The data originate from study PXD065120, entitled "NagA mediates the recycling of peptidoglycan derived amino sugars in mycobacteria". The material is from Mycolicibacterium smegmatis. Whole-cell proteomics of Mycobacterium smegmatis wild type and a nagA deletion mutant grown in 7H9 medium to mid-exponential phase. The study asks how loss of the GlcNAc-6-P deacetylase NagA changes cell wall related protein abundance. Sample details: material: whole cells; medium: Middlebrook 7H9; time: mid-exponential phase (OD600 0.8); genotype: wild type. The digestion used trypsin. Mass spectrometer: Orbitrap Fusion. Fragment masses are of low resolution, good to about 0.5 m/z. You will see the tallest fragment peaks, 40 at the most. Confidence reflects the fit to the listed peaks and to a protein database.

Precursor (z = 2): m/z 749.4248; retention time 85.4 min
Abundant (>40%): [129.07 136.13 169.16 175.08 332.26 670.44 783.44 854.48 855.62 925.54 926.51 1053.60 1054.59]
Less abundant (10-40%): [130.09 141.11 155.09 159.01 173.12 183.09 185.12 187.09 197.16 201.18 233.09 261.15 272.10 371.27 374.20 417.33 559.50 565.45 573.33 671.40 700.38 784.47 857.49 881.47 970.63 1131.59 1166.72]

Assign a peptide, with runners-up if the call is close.
APYLQAALGPLVER
Conf.: 99%

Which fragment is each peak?
imm(Y) = 136.13 | a2 = 141.11 | b2 = 169.16 | y1 = 175.08 | b3 = 332.26 | a4 = 417.33 | b5 = 573.33 | y6 = 670.44 | y6 isotope = 671.40 | y7 = 783.44 | y7 isotope = 784.47 | y8 = 854.48 | a9 = 857.49 | y9 = 925.54 | y9 isotope = 926.51 | y10 = 1053.60 | y10 isotope = 1054.59 | y11 = 1166.72

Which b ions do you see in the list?
b2, b3 and b5.

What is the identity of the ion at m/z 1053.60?
That peak, m/z 1053.60, is y10: the last 10 residues (QAALGPLVER), charge 1+.

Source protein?
2-dehydropantoate 2-reductase (panE, A0R5Z9), residues 82 to 95.

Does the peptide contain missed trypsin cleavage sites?
No missed cleavages.